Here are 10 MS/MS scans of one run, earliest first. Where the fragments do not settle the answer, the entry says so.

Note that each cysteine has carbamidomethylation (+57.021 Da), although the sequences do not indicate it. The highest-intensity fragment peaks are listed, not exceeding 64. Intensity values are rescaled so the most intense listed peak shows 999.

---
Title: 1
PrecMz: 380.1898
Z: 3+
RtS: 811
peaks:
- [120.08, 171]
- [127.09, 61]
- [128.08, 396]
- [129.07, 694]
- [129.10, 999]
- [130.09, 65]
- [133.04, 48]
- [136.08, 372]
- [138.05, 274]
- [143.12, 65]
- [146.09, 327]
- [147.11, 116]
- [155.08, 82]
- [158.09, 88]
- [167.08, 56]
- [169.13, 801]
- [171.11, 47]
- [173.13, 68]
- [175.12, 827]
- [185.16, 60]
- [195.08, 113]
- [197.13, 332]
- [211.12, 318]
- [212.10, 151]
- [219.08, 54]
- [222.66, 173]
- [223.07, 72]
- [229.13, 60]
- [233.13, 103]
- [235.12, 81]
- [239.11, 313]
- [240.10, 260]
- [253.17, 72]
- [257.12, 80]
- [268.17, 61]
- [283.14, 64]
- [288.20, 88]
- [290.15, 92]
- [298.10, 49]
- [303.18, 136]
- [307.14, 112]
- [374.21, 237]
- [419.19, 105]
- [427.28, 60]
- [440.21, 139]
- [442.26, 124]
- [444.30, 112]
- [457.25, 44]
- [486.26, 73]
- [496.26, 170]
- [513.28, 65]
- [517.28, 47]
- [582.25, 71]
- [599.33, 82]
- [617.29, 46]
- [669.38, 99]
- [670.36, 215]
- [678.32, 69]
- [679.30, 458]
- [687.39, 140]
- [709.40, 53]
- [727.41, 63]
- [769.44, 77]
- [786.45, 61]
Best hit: KLEDMM(ox)AGAR at M+1 (prob. 60%); alternatively KLEDM(ox)MAGAR at M+1 (prob. 15%); alternatively other (prob. 25%)
The site of the modification is ambiguous.
Ion assignments under the best match: y(1)-NH3 at 158.09; y(1) at 175.12; y(2)-NH3 at 229.13; b(4)-NH3++ at 235.12; y(3) at 303.18; y(4) at 374.21; y(5)-CH4SO at 457.25; b(4) at 486.26

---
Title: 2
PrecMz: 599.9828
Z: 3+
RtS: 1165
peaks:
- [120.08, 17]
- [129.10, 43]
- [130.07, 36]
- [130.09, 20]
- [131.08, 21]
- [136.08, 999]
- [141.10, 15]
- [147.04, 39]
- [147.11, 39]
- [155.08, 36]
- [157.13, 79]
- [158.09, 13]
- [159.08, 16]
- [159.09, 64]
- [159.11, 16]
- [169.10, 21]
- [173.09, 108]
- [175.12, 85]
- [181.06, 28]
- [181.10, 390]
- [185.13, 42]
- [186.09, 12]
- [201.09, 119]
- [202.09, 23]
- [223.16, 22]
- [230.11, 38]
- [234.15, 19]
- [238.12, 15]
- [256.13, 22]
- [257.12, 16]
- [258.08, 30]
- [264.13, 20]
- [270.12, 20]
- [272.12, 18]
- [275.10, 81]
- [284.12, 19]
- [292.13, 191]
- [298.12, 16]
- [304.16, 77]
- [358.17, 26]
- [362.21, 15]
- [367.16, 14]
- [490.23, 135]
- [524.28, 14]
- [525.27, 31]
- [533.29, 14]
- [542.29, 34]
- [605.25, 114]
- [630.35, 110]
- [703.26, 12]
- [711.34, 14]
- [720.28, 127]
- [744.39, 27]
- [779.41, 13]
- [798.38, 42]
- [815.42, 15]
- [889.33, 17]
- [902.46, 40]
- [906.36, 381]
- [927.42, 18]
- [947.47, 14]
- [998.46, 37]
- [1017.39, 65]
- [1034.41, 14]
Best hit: ALTQQPASVSANPGETVK (prob. 90%)
Ion assignments: y(1)-H2O at 129.10; y(1)-NH3 at 130.09; y(1) at 147.11; a(2) at 157.13; b(2) at 185.13; b(5)-H2O at 524.28; b(5)-NH3 at 525.27; y(5) at 533.29; b(5) at 542.29; y(6) at 630.35; y(7) at 744.39; b(8)-H2O at 779.41; y(8) at 815.42; y(9) at 902.46

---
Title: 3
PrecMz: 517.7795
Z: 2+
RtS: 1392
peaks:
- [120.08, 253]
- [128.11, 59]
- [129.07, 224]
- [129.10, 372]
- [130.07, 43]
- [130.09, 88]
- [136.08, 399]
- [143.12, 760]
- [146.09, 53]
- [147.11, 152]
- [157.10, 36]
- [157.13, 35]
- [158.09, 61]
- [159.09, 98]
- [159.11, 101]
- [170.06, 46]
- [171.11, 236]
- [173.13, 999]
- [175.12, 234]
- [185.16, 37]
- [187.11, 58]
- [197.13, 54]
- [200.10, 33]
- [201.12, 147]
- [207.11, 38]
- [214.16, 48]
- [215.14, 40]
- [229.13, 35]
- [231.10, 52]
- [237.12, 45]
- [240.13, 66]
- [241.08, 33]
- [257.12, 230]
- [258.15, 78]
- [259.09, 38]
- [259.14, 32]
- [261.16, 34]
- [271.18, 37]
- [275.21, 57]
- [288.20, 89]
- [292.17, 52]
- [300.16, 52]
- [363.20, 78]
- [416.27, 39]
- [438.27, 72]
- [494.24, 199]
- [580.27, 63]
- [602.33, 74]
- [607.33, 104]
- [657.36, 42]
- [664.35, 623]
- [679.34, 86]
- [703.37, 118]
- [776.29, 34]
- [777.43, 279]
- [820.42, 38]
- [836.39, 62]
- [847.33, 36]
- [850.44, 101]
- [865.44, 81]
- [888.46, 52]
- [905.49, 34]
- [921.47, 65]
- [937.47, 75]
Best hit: GAQLGIMSTR at M+1 (prob. 99%)
Ion assignments: b(2) at 129.07; y(1)-NH3 at 158.09; y(1) at 175.12; a(3) at 229.13; b(3) at 257.12; y(2)-NH3 at 259.14; y(3) at 363.20; y(4) at 494.24; y(5) at 607.33; y(6) at 664.35; y(7) at 777.43; y(8)-NH3 at 888.46; y(8) at 905.49

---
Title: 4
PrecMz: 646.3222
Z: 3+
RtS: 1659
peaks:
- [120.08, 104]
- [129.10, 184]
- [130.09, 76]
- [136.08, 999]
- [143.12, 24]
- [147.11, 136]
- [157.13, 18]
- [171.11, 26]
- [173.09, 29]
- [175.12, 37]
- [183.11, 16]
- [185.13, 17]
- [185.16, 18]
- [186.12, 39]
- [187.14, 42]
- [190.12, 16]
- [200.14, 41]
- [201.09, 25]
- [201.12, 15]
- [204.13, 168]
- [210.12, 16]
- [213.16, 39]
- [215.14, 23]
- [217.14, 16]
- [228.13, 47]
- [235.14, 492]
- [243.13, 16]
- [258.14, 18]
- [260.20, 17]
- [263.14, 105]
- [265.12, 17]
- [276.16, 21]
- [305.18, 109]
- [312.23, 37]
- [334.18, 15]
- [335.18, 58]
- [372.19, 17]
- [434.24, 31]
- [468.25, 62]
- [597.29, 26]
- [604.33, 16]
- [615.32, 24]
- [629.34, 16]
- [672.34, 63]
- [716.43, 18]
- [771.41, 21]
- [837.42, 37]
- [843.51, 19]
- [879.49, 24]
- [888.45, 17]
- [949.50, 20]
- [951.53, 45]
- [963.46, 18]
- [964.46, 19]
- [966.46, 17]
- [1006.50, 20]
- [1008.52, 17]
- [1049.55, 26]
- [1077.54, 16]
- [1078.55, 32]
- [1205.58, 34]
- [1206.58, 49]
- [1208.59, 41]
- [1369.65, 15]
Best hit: YVAETDRLYNIEYTGK at M+2 (prob. 45%); alternatively YVAETDRLYNLEYTGK at M+2 (prob. 45%)
Mass alone cannot separate the I and L versions.
Ion assignments under the best match: y(1)-H2O at 129.10; y(1)-NH3 at 130.09; immonium Y at 136.08; int VA-CO at 143.12; y(1) at 147.11; int VA at 171.11; int AE-CO at 173.09; y(2)-H2O at 186.12; int NI-CO at 200.14; int AE at 201.09; y(2) at 204.13; int IE-CO at 215.14; int NI at 228.13; a(2) at 235.14; int IE at 243.13; b(2) at 263.14; int YT at 265.12; y(3) at 305.18; b(3) at 334.18; y(4) at 468.25; y(5) at 597.29

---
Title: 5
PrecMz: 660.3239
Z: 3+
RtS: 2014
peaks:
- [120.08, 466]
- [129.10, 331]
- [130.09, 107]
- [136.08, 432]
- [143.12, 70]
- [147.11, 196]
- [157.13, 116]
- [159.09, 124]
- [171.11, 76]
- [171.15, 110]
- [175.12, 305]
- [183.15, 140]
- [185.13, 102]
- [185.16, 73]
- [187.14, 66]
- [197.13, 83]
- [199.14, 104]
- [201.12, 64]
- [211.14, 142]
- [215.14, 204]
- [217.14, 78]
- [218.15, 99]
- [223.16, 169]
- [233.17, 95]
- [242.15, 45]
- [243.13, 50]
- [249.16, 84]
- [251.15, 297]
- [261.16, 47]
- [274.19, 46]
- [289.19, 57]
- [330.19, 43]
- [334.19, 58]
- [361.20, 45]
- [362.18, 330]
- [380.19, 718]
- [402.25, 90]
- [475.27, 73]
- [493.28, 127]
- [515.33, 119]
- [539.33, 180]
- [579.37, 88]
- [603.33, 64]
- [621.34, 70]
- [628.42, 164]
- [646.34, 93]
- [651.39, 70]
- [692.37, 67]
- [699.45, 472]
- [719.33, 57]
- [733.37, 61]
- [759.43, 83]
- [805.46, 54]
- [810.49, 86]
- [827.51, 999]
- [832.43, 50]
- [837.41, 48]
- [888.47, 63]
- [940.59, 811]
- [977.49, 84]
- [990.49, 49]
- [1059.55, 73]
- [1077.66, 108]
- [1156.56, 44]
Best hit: VVMIGSEEGGMEIEEVAAK at M+1 (prob. 90%)
Ion assignments: y(1)-H2O at 129.10; y(1)-NH3 at 130.09; y(1) at 147.11; a(2) at 171.15; b(2) at 199.14; y(2)-NH3 at 201.12; y(2) at 218.15; y(3) at 289.19; b(3) at 330.19; y(6) at 646.34; y(8) at 888.47

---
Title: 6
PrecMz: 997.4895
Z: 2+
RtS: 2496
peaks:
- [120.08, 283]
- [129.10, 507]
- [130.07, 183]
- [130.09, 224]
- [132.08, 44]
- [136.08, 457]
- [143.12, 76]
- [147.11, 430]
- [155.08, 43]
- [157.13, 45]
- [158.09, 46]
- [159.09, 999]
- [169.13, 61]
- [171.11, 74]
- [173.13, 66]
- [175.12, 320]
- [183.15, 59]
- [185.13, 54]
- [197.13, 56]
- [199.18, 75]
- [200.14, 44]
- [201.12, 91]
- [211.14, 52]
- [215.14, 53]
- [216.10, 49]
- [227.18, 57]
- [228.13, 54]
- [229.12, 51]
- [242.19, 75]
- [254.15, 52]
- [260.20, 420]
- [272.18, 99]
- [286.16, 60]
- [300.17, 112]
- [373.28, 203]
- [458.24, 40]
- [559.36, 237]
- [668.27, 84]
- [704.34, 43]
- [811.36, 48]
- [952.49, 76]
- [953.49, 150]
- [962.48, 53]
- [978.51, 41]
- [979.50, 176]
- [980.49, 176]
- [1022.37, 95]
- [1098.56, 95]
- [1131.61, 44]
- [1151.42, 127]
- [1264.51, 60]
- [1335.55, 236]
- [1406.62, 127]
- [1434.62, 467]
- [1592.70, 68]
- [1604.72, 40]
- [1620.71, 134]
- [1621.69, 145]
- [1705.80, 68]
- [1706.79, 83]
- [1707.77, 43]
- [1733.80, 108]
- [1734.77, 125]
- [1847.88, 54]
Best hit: YGNDDDRADEIAVWLLK at M+1 (prob. 99%)
Ion assignments: y(1)-H2O at 129.10; y(1)-NH3 at 130.09; immonium Y at 136.08; int AV-CO at 143.12; y(1) at 147.11; int IA-CO at 157.13; immonium W at 159.09; int AV at 171.11; int IA at 185.13; int LL-CO at 199.18; int LL at 227.18; y(2)-H2O at 242.19; y(2) at 260.20; int WL-CO at 272.18; int VW at 286.16; int WL at 300.17; y(3) at 373.28; y(4) at 559.36; b(12)++ at 668.27; b(9) at 1022.37; b(10) at 1151.42; b(11) at 1264.51; b(12) at 1335.55; a(13) at 1406.62; b(13) at 1434.62; a(14) at 1592.70; b(14) at 1620.71; b(15) at 1733.80

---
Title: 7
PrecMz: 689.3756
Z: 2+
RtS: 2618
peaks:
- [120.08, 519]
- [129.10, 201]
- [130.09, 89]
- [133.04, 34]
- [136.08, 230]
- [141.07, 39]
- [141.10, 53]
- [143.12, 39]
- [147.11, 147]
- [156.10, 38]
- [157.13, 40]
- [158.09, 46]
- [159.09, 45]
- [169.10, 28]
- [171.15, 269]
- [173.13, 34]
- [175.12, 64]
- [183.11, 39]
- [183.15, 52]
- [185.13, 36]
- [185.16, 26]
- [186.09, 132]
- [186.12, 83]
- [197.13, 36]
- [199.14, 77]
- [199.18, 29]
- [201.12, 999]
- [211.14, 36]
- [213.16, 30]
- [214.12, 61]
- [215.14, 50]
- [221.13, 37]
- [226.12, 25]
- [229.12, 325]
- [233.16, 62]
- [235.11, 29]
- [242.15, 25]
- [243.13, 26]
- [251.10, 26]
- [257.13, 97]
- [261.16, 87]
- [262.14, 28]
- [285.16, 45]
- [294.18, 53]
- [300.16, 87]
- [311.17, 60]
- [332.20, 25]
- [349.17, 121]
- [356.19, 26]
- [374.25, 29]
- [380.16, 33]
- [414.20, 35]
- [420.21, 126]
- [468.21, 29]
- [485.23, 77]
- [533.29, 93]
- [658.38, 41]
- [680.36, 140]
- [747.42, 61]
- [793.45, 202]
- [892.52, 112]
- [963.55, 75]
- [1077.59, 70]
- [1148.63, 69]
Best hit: DIANAVLFLASDK at M+1 (prob. 99%)
Ion assignments: immonium F at 120.08; y(1)-H2O at 129.10; y(1)-NH3 at 130.09; y(1) at 147.11; int IA-CO at 157.13; int AN-CO at 158.09; int IA at 185.13; int VL-CO at 185.16; int AN at 186.09; a(2) at 201.12; int VL at 213.16; b(2) at 229.12; int LF-CO at 233.16; int ANA at 257.13; int LF at 261.16; y(2) at 262.14; int NAV at 285.16; b(3) at 300.16; y(3) at 349.17; int ANAV at 356.19; int LFL at 374.25; b(4) at 414.20; y(4) at 420.21; b(5)-NH3 at 468.21; b(5) at 485.23; y(5) at 533.29; y(6) at 680.36; y(7) at 793.45; y(8) at 892.52; y(9) at 963.55; y(10) at 1077.59; y(11) at 1148.63

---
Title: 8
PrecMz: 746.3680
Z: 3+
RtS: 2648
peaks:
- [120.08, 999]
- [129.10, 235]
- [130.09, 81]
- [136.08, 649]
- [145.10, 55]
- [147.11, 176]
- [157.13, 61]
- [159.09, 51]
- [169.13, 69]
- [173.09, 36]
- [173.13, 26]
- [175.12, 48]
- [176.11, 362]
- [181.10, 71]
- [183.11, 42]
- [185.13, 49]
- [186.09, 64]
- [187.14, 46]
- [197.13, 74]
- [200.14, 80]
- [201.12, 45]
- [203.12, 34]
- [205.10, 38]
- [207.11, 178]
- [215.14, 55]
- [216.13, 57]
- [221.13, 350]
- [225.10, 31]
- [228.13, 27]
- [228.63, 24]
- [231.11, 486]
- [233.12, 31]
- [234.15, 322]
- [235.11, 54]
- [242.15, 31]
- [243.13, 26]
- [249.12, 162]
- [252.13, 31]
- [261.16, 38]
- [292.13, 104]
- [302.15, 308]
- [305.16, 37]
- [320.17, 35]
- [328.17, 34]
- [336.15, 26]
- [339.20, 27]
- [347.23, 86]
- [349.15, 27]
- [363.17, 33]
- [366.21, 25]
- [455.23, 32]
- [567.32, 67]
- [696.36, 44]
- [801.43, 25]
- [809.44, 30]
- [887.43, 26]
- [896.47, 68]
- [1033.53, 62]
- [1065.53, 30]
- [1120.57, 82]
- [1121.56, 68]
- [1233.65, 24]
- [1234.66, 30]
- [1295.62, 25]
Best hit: FTAYQGFDALSHSLEGYISK at M+3 (prob. 99%)
Ion assignments: immonium F at 120.08; y(1)-H2O at 129.10; y(1)-NH3 at 130.09; immonium Y at 136.08; int TA-CO at 145.10; y(1) at 147.11; int AL-CO at 157.13; int TA at 173.09; int LS-CO at 173.13; int LS-H2O at 183.11; int AL at 185.13; int QG at 186.09; int LS at 201.12; int GF at 205.10; int LE-CO at 215.14; y(2)-H2O at 216.13; a(2) at 221.13; int SH at 225.10; b(2)-H2O at 231.11; y(2) at 234.15; int LE at 243.13; b(2) at 249.12; int YQ at 292.13; b(3)-H2O at 302.15; b(3) at 320.17; int TAY at 336.15; y(3) at 347.23; int YQG at 349.15; int AYQ at 363.17; y(5) at 567.32; y(6) at 696.36; y(7) at 809.44; y(8) at 896.47; y(9) at 1033.53; y(10) at 1120.57; y(11) at 1233.65; y(11) M+1 at 1234.66

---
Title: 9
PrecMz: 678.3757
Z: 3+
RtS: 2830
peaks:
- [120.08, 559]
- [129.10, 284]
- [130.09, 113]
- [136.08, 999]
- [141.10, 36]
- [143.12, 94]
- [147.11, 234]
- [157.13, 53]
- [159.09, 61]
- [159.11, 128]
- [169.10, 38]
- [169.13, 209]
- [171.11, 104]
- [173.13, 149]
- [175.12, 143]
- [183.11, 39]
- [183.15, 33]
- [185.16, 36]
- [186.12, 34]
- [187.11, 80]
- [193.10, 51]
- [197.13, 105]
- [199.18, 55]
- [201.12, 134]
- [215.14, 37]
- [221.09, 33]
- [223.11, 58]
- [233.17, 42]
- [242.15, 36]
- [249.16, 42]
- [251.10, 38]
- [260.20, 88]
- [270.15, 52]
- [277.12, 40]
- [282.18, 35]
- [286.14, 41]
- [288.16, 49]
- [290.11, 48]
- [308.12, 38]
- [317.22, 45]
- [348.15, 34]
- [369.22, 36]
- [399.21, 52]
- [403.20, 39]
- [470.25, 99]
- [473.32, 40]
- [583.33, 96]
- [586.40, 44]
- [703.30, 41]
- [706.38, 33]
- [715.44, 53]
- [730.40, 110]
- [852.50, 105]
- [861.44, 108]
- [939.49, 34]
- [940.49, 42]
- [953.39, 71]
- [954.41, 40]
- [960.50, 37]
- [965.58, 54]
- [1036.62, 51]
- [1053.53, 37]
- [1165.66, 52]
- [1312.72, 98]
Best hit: LGYSVTVFEALHEIGGVLK at M+1 (prob. 99%)
Ion assignments: immonium F at 120.08; y(1)-H2O at 129.10; y(1)-NH3 at 130.09; immonium Y at 136.08; a(2) at 143.12; y(1) at 147.11; int SV-CO at 159.11; int SV-H2O at 169.10; b(2) at 171.11; int VT-CO at 173.13; int VT-H2O at 183.11; int SV at 187.11; int GY-CO at 193.10; int VT at 201.12; int GY at 221.09; y(2) at 260.20; int SVT-H2O at 270.15; int FE at 277.12; int SVT at 288.16; int GYS-H2O at 290.11; int GYS at 308.12; b(4)-H2O at 403.20; y(11)++ at 583.33; y(7) at 715.44; y(8) at 852.50; y(9) at 965.58; y(10) at 1036.62; y(11) at 1165.66; y(12) at 1312.72

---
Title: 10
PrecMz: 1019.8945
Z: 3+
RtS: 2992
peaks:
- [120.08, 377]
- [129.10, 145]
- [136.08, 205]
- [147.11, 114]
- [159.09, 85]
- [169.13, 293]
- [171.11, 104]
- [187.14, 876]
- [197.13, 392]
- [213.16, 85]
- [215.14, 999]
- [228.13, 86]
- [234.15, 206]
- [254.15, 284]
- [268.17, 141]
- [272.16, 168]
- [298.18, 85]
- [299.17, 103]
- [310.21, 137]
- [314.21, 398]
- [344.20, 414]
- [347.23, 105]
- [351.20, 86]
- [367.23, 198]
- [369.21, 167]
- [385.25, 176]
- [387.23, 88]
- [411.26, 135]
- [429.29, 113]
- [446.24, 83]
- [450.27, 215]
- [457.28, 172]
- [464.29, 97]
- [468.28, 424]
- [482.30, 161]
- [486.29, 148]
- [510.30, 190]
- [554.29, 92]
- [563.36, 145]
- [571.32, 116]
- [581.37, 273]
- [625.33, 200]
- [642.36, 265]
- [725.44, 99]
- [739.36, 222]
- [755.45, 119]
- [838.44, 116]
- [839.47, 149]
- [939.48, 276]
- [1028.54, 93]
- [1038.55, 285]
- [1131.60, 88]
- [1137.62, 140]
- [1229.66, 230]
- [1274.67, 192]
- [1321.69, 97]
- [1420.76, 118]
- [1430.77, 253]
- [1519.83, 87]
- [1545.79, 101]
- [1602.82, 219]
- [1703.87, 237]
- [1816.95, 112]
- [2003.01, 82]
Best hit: TLVATLPVFLNALTGN(deam)GVHVVTVNDYLSK at M+1 (prob. 90%)
Ion assignments: immonium F at 120.08; y(1)-H2O at 129.10; immonium Y at 136.08; y(1) at 147.11; int VA at 171.11; a(2) at 187.14; b(2)-H2O at 197.13; int LV at 213.16; b(2) at 215.14; int LN at 228.13; y(2) at 234.15; int VAT-H2O at 254.15; int VAT at 272.16; int LNA at 299.17; int LPV at 310.21; b(3) at 314.21; int PVF at 344.20; y(3) at 347.23; b(4)-H2O at 367.23; b(4) at 385.25; int TLPV at 411.26; int FLNA at 446.24; int LPVF at 457.28; b(5)-H2O at 468.28; b(5) at 486.29; y(4) at 510.30; b(6)-H2O at 581.37; y(5) at 625.33; int PVFLNA at 642.36; y(6) at 739.36; y(7) at 838.44; y(8) at 939.48; y(9) at 1038.55; y(21)++ at 1131.60; y(10) at 1137.62; y(23)++ at 1229.66; y(11) at 1274.67; y(13) at 1430.77; y(14) at 1545.79; y(15) at 1602.82; y(16) at 1703.87; y(17) at 1816.95

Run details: Protease: trypsin. Fragmentation by HCD; spectra measured on Q Exactive HF.